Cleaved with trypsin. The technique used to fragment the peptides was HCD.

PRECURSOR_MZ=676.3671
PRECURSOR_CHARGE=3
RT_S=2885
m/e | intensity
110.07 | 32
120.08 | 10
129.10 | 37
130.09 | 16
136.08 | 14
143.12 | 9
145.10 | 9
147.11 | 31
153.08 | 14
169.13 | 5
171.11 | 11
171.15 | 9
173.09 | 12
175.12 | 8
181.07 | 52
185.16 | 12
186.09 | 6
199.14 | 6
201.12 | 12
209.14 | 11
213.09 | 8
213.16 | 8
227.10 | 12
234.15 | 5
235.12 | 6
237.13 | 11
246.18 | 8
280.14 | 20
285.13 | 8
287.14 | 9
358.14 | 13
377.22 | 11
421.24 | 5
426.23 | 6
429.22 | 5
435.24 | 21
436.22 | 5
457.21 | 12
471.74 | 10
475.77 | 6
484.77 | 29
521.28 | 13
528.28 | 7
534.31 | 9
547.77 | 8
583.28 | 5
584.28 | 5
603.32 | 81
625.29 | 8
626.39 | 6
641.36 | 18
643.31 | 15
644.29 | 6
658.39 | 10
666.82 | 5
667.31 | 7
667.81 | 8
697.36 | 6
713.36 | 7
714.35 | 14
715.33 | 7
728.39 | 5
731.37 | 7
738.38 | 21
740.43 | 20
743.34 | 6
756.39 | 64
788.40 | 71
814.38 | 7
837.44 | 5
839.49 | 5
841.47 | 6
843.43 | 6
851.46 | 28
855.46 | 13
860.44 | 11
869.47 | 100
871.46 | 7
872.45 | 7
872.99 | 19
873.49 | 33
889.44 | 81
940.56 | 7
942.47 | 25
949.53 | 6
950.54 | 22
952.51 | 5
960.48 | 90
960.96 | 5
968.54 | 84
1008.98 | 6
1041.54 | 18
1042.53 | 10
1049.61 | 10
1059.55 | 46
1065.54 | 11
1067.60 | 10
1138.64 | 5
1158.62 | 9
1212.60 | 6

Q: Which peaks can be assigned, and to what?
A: {"y1-H2O": 129.10, "y1-NH3": 130.09, "int. VA-CO": 143.12, "int. AT-CO": 145.10, "y1": 147.11, "int. VA": 171.11, "int. VV-CO": 171.15, "int. AT": 173.09, "int. LV-CO": 185.16, "int. GQ": 186.09, "int. VV": 199.14, "a2": 201.12, "int. LV": 213.16, "int. PE": 227.10, "y2": 246.18, "int. TGQ": 287.14, "y3": 377.22, "b8-H2O++": 426.23, "b8++": 435.24, "y8-H2O++": 436.22, "int. PEMV": 457.21, "y9-H2O++": 471.74, "b9-H2O++": 475.77, "b9++": 484.77, "y10-H2O++": 521.28, "b5": 528.28, "b10++": 534.31, "y5": 603.32, "b6-H2O": 625.29, "b6": 643.31, "y6-H2O": 713.36, "y6-NH3": 714.35, "y6": 731.37, "b7-H2O": 738.38, "b7": 756.39, "y7": 788.40, "b8-H2O": 851.46, "b8": 869.47, "y8": 889.44, "y9-H2O": 942.47, "y18++": 949.53, "b9-H2O": 950.54, "y9": 960.48, "b9": 968.54, "y10-H2O": 1041.54, "y10-NH3": 1042.53, "y10": 1059.55, "b11": 1138.64, "y11": 1158.62}

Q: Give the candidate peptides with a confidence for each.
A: EVNKGDILVVATGQPEMVK
Match probability: 0.99
Other candidates: none

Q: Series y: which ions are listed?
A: y1, y2, y3, y5, y6, y7, y8, y9, y10, y11 and y18.

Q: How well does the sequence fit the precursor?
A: Computed m/z 676.3662, giving +1.3 ppm error.

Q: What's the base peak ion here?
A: For m/z 869.47, the assignment is b8: the first 8 residues (EVNKGDIL), charge 1+.

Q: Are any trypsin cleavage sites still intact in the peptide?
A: The peptide has 1, after K4.